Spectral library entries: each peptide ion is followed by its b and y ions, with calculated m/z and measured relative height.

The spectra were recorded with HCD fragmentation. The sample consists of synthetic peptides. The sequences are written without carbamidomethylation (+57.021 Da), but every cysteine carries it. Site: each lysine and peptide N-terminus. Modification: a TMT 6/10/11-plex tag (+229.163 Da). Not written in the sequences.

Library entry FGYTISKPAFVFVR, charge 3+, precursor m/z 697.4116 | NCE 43
m=175.119 i=100 = y1
m=274.187 i=11 = y2
m=377.239 i=36 = b1
m=421.256 i=14 = y3
m=434.260 i=31 = b2
m=520.324 i=10 = y4
m=596.874 i=5 = y8++
m=597.323 i=36 = b3
m=628.376 i=49 = b7++
m=640.390 i=13 = y9++
m=667.393 i=8 = y5
m=676.903 i=3 = b8++
m=696.932 i=5 = y10++
m=698.371 i=41 = b4
m=712.421 i=36 = b9++
m=738.430 i=8 = y6
m=747.456 i=6 = y11++
m=785.955 i=34 = b10++
m=811.455 i=17 = b5
m=828.987 i=3 = y12++
m=835.482 i=78 = y7
m=857.498 i=10 = y13++
m=898.487 i=13 = b6
m=909.024 i=2 = b12++
m=958.558 i=4 = b13++
m=1192.740 i=4 = y8
m=1279.772 i=13 = y9
m=1392.856 i=5 = y10
m=1493.904 i=3 = y11

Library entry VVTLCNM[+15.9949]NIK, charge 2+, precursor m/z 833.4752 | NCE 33
m=329.239 i=100 = b1
m=376.276 i=89 = y1
m=428.307 i=74 = b2
m=489.360 i=18 = y2
m=529.355 i=45 = b3
m=603.403 i=26 = y3
m=642.439 i=36 = b4
m=750.438 i=4 = y4
m=802.469 i=28 = b5
m=864.481 i=6 = y5
m=916.512 i=14 = b6
m=1024.512 i=12 = y6
m=1137.596 i=6 = y7
m=1177.591 i=5 = b8
m=1238.643 i=12 = y8
m=1290.675 i=6 = b9
m=1337.712 i=11 = y9

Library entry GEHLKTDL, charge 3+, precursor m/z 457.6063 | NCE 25
m=132.102 i=7 = y1
m=247.129 i=10 = y2
m=277.150 i=79 = b3++
m=333.692 i=28 = b4++
m=348.177 i=17 = y3
m=409.763 i=10 = y5++
m=416.234 i=28 = b2
m=478.292 i=10 = y6++
m=512.321 i=100 = b5++
m=553.293 i=69 = b3
m=562.845 i=7 = b6++
m=620.359 i=14 = b7++
m=705.434 i=52 = y4
m=818.518 i=21 = y5

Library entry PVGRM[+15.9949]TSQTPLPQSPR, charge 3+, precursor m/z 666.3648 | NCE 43
m=175.119 i=34 = y1
m=272.172 i=41 = y2
m=292.661 i=19 = y5++
m=320.211 i=19 = b4++
m=327.223 i=3 = b1
m=359.204 i=22 = y3
m=397.730 i=3 = y7++
m=426.291 i=27 = b2
m=483.313 i=17 = b3
m=487.262 i=8 = y4
m=551.797 i=3 = b8++
m=584.315 i=100 = y5
m=602.321 i=8 = b9++
m=697.399 i=14 = y6
m=707.390 i=3 = b11++
m=794.452 i=90 = y7
m=895.500 i=15 = y8
m=911.988 i=5 = b15++
m=1023.558 i=7 = y9
m=1110.590 i=15 = y10
m=1211.638 i=7 = y11

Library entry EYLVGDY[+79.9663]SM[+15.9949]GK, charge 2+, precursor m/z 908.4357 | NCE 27
m=359.213 i=73 = b1
m=376.276 i=18 = y1
m=433.297 i=26 = y2
m=522.276 i=59 = b2
m=580.333 i=3 = y3
m=635.360 i=76 = b3
m=667.365 i=7 = y4
m=729.333 i=3 = y10++
m=734.429 i=100 = b4
m=791.450 i=13 = b5
m=906.477 i=52 = b6
m=910.394 i=34 = y5
m=1025.421 i=4 = y6
m=1082.443 i=49 = y7
m=1149.507 i=3 = b7
m=1181.511 i=18 = y8
m=1294.595 i=6 = y9
m=1383.574 i=3 = b9
m=1440.596 i=2 = b10
m=1457.658 i=6 = y10

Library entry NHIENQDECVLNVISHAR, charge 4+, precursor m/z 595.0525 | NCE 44
m=175.119 i=51 = y1
m=228.138 i=8 = y6+++
m=241.140 i=11 = b2++
m=246.156 i=10 = y2
m=297.682 i=8 = b3++
m=344.213 i=33 = b1
m=362.203 i=25 = b4++
m=383.215 i=10 = y3
m=419.224 i=29 = b5++
m=470.247 i=46 = y4
m=481.272 i=100 = b2
m=483.254 i=21 = b6++
m=540.767 i=50 = b7++
m=583.331 i=44 = y5
m=594.356 i=44 = b3
m=605.289 i=19 = b8++
m=682.399 i=14 = y6
m=723.399 i=31 = b4
m=796.442 i=25 = y7
m=837.442 i=13 = b5
m=909.526 i=14 = y8
m=965.500 i=5 = b6
m=1008.595 i=4 = y9
m=1080.527 i=5 = b7
m=1209.570 i=7 = b8

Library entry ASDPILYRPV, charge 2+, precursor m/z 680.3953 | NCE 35
m=215.139 i=19 = y2
m=301.207 i=11 = b1
m=371.240 i=2 = y3
m=388.239 i=6 = b2
m=503.266 i=100 = b3
m=534.303 i=2 = y4
m=573.329 i=25 = b8++
m=600.319 i=6 = b4
m=621.856 i=1 = b9++
m=647.388 i=2 = y5
m=713.403 i=15 = b5
m=826.487 i=10 = b6
m=857.524 i=70 = y7
m=972.551 i=1 = y8
m=989.551 i=3 = b7
m=1059.583 i=3 = y9

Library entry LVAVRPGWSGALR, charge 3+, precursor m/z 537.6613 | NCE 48
m=175.119 i=100 = y1
m=288.203 i=7 = y2
m=343.254 i=76 = b1
m=359.240 i=5 = y3
m=384.768 i=7 = b5++
m=416.262 i=16 = y4
m=422.227 i=2 = y8++
m=442.323 i=89 = b2
m=461.805 i=4 = b7++
m=503.294 i=28 = y5
m=513.360 i=95 = b3
m=554.845 i=2 = b8++
m=585.331 i=2 = y11++
m=598.361 i=5 = b9++
m=612.428 i=22 = b4
m=626.872 i=14 = b10++
m=634.865 i=5 = y12++
m=662.390 i=2 = b11++
m=689.373 i=11 = y6
m=746.394 i=26 = y7
m=843.447 i=58 = y8

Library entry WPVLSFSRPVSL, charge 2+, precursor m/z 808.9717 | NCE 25
m=219.134 i=2 = y2
m=415.255 i=7 = y4
m=416.250 i=100 = b1
m=601.351 i=3 = y11++
m=601.848 i=21 = b8++
m=612.371 i=5 = b3
m=699.908 i=3 = b10++
m=725.455 i=6 = b4
m=743.424 i=8 = b11++
m=805.457 i=3 = y7
m=892.489 i=7 = y8
m=959.555 i=2 = b6
m=1005.573 i=5 = y9
m=1104.641 i=2 = y10
m=1201.694 i=65 = y11
m=1202.688 i=46 = b8

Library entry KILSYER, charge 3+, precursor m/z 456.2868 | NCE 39
m=175.119 i=100 = y1
m=294.218 i=29 = b1++
m=304.162 i=8 = y2
m=350.760 i=30 = b2++
m=407.302 i=33 = b3++
m=450.818 i=34 = b4++
m=467.225 i=6 = y3
m=532.349 i=5 = b5++
m=554.257 i=16 = y4
m=587.428 i=5 = b1
m=596.871 i=5 = b6++
m=667.341 i=14 = y5
m=700.512 i=4 = b2
m=780.425 i=17 = y6
m=813.596 i=3 = b3

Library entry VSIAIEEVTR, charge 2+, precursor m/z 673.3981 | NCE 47
m=175.119 i=100 = y1
m=276.167 i=19 = y2
m=329.239 i=54 = b1
m=375.235 i=29 = y3
m=416.271 i=49 = b2
m=504.278 i=19 = y4
m=529.355 i=32 = b3
m=600.392 i=61 = b4
m=633.320 i=4 = y5
m=713.476 i=19 = b5
m=746.404 i=3 = y6
m=817.441 i=6 = y7
m=842.518 i=15 = b6
m=930.525 i=2 = y8
m=971.561 i=5 = b7
m=1017.557 i=8 = y9
m=1171.677 i=2 = b9

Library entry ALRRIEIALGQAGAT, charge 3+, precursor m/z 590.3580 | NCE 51
m=120.066 i=100 = y1
m=191.103 i=15 = y2
m=285.700 i=4 = b3++
m=301.207 i=21 = b1
m=363.750 i=16 = b4++
m=414.291 i=13 = b2
m=420.292 i=8 = b5++
m=484.814 i=92 = b6++
m=541.356 i=34 = b7++
m=570.393 i=9 = b3
m=576.874 i=43 = b8++
m=633.416 i=14 = b9++
m=661.927 i=45 = b10++
m=725.956 i=8 = b11++
m=1322.847 i=2 = b10